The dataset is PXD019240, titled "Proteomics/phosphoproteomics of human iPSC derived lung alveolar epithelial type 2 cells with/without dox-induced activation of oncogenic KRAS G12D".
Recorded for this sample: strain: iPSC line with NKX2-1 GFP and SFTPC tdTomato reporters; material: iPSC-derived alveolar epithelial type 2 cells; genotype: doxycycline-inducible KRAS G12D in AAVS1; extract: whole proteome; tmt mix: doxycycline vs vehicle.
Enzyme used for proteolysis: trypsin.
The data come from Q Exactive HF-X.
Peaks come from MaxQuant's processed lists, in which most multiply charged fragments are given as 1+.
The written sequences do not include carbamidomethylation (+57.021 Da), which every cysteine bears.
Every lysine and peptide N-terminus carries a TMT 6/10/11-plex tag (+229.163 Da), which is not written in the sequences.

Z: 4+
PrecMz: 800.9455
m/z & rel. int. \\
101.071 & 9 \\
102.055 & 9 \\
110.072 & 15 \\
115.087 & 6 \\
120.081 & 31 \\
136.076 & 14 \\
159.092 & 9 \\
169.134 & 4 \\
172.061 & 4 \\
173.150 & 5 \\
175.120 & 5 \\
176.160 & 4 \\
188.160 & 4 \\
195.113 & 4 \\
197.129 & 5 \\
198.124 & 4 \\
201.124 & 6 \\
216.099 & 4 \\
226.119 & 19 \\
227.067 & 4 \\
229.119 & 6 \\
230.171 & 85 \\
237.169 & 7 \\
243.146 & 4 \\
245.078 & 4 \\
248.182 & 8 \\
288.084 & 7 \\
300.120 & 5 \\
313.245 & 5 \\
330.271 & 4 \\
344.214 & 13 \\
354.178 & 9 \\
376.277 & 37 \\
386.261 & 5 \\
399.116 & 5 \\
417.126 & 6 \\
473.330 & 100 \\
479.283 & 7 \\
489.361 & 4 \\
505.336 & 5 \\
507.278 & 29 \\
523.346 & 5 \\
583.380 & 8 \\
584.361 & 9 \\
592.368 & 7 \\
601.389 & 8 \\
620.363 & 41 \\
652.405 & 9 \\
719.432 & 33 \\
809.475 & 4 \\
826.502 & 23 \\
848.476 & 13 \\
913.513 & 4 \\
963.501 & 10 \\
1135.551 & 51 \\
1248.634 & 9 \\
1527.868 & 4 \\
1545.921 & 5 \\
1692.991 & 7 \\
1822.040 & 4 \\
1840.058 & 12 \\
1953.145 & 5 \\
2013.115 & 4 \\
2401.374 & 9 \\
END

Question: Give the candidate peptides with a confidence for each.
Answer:
- NYIVEDGDIIFFKFNTPQQPK [0.99]

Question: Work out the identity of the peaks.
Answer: 376.277 y1, 473.330 y2, 237.169 y2++, 601.389 y3, 826.502 y5, 1545.921 y9, 1692.991 y10, 1840.058 y11, 1953.145 y12, 344.214 b1, 507.278 b2, 620.363 b3, 719.432 b4, 848.476 b5, 963.501 b6, 1135.551 b8, 1248.634 b9, 2013.115 b13, 583.380 y3-H2O, 584.361 y3-NH3, 809.475 y5-NH3, 1822.040 y11-H2O, 479.283 a2, 592.368 a3, 198.124 internal PQ-CO, 201.124 internal VE-CO, 216.099 internal NT, 226.119 internal PQ, 227.067 internal ED-H2O, 229.119 internal VE, 245.078 internal ED, 288.084 internal DGD, 354.178 internal PQQ, 417.126 internal EDGD, 505.336 internal FK, 652.405 internal FFK, 101.071 Q immonium, 102.055 E immonium, 120.081 F immonium, 136.076 Y immonium, 230.171 tag ion

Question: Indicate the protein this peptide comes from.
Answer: Obg-like ATPase 1 (OLA1, Q9NTK5), residues 374 to 394.

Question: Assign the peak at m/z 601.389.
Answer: m/z 601.389: y3, the last 3 residues (QPK), charge 1+.

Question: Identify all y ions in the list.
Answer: y1, y2, y3, y5, y9, y10, y11 and y12.

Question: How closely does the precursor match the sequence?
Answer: Error +0.1 ppm vs. calculated m/z 800.9454.